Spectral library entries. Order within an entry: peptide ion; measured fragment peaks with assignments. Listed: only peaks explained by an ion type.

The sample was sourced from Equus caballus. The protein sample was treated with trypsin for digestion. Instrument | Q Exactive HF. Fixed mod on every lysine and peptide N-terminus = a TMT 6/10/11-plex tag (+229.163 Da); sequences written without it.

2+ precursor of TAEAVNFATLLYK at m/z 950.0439
120.081; 88 = immonium F
230.170; 999 = intact tag
331.218; 153 = b1
376.275; 383 = y1
402.255; 130 = b2
531.297; 336 = b3
539.339; 300 = y2
602.334; 356 = b4
652.423; 195 = y3
701.403; 232 = b5
765.507; 94 = y4
815.445; 255 = b6
866.554; 102 = y5
937.591; 110 = y6
962.515; 135 = b7
1033.551; 112 = b8
1134.600; 111 = b9
1198.703; 101 = y8
Estimated probability: 0.99

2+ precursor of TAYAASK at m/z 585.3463
136.076; 78 = immonium Y
230.170; 999 = intact tag
303.223; 103 = a1
331.217; 265 = b1
374.260; 78 = a2
376.275; 207 = y1
402.255; 252 = b2
463.307; 212 = y2
534.345; 212 = y3
537.323; 62 = a3
565.318; 227 = b3
576.345; 58 = prec-H2O(2+)
605.381; 229 = y4
636.355; 203 = b4
707.392; 141 = b5
768.445; 169 = y5
794.423; 63 = b6
839.482; 161 = y6
Estimated probability: 0.99

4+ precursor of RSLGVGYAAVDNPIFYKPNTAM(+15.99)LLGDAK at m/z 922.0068
136.076; 123 = immonium Y
313.202; 103 = b4-H2O(2+)
376.276; 220 = y1
447.313; 763 = y2
481.785; 226 = b7(2+)
517.303; 538 = b8(2+)
521.325; 124 = int YK
552.822; 711 = b9(2+)
562.338; 185 = y3
602.356; 238 = b10(2+)
619.361; 848 = y4
659.869; 999 = b11(2+)
668.397; 211 = int FYK
708.378; 194 = b12-NH3(2+)
716.891; 770 = b12(2+)
732.445; 387 = y5
765.417; 230 = b13(2+)
821.959; 117 = b14(2+)
845.526; 160 = y6
878.534; 164 = int PIFYK
928.566; 117 = y7-CH4SO
990.072; 262 = y14-CH4SO(2+)
992.572; 100 = y7
1022.071; 124 = y14(2+)
1033.600; 101 = b8
1076.642; 112 = a9
1104.636; 211 = b9
1311.749; 272 = y11-CH4SO
1318.733; 321 = b11
1375.746; 140 = y11
1432.774; 287 = b12
Estimated probability: 0.99